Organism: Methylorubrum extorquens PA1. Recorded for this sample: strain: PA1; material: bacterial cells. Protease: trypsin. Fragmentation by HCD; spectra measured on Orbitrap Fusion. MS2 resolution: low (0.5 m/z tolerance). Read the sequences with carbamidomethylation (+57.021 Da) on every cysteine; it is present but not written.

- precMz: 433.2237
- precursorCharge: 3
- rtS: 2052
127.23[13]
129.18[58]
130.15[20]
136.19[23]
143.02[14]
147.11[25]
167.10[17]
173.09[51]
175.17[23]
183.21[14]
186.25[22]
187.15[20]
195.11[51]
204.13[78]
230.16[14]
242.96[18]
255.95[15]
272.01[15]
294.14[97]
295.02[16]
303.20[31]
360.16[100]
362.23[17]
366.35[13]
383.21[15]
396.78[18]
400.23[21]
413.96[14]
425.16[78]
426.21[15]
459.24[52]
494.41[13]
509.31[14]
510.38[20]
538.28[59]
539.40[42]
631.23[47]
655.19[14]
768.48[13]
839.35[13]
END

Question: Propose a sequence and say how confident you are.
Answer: GHVMLEGDVGVGK
P(correct): 99%

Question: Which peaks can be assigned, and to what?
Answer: 129.18 is y1-18 | 147.11 is y1 | 167.10 is a2 | 195.11 is b2 | 204.13 is y2 | 230.16 is y5^2 | 294.14 is b3 | 303.20 is y3 | 360.16 is y4 | 425.16 is b4 | 426.21 is b4 isotope | 459.24 is y5 | 538.28 is b5 | 631.23 is y7 | 839.35 is b8

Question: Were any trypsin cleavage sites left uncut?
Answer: It has none.

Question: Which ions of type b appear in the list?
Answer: b2, b3, b4, b5 and b8.